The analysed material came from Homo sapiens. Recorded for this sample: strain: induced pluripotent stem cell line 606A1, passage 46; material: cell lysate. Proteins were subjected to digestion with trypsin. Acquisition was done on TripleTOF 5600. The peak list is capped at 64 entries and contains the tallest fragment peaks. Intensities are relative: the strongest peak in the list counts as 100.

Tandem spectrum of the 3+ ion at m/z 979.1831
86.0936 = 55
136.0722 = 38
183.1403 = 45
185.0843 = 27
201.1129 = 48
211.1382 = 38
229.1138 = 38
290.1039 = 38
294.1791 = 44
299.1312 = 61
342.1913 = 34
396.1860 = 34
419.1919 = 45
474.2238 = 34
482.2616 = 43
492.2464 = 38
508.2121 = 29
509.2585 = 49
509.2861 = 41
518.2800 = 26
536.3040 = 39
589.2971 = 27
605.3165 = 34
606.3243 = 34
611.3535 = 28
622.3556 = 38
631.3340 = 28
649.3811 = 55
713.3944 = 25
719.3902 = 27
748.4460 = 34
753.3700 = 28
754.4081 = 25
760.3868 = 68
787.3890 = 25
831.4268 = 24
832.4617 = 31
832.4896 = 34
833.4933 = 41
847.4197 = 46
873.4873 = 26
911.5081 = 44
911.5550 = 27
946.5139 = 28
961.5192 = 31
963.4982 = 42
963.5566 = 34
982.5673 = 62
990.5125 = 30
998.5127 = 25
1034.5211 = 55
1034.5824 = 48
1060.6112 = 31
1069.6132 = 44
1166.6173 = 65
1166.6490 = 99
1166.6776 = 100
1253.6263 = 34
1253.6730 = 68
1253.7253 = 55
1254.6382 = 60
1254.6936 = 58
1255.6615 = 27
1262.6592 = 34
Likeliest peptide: EVPLPSNPILMAYGSISPSAYVLEIFK (very likely, 90%)
Error: -6.1 ppm
Intensity explained: 35%
Bond coverage: 12 of 26
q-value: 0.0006
Source protein: WD repeat-containing protein 3 (WDR3, Q9UNX4)
Location: 787-813
Peaks accounted for:
immonium L/I: 86.0936
immonium Y: 136.0722
b2: 229.1138
y2: 294.1791
internal PSN: 299.1312
internal PSNP: 396.1860
internal PSAY: 419.1919
b5: 536.3040
b6-18: 605.3165
internal PLPSNP: 606.3243
internal PSNPIL: 622.3556
y5: 649.3811
y6: 748.4460
y7: 911.5081
y8: 982.5673
b10: 1060.6112
y9: 1069.6132
y10: 1166.6490
y11: 1253.6730
b12: 1262.6592